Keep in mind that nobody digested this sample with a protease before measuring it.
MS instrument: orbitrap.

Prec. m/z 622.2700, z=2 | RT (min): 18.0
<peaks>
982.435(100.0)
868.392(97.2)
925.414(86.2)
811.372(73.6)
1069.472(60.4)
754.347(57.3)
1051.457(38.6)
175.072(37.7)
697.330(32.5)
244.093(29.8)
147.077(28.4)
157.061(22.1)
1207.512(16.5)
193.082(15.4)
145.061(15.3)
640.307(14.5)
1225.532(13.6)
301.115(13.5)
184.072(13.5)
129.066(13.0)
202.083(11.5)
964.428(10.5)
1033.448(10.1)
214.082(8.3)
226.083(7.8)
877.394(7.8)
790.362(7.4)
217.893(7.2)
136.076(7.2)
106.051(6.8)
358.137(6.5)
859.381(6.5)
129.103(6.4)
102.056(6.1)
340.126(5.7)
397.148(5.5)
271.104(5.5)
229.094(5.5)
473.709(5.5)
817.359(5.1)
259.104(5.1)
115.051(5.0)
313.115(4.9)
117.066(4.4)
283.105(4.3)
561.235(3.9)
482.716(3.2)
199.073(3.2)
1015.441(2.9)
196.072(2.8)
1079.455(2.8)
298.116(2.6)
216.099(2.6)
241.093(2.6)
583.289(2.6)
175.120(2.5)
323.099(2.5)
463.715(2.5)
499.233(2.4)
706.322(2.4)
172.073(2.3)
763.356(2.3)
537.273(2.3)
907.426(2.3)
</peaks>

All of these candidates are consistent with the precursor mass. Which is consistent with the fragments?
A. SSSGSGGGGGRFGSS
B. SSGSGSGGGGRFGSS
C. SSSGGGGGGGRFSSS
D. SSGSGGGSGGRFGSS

C fits best.

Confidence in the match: 99%
Fragment matches: 106.051 = y1; 193.082 = y2; 583.289 = y5; 640.307 = y6; 697.330 = y7; 754.347 = y8; 811.372 = y9; 868.392 = y10; 925.414 = y11; 982.435 = y12; 1069.472 = y13; 175.072 = b2; 817.359 = b11; 964.428 = b12; 482.716 = b12²⁺; 1051.457 = b13; 157.061 = b2-H2O; 244.093 = b3-H2O; 301.115 = b4-H2O; 358.137 = b5-H2O; 473.709 = b12-H2O²⁺; 1033.448 = b13-H2O; 561.235 = b14-NH3²⁺; 147.077 = a2; 115.051 = GG internal; 117.066 = SG-CO internal; 145.061 = SG internal; 172.073 = GGG internal; 184.072 = SGG-H2O internal; 202.083 = SGG internal; 229.094 = GGGG internal; 259.104 = SGGG internal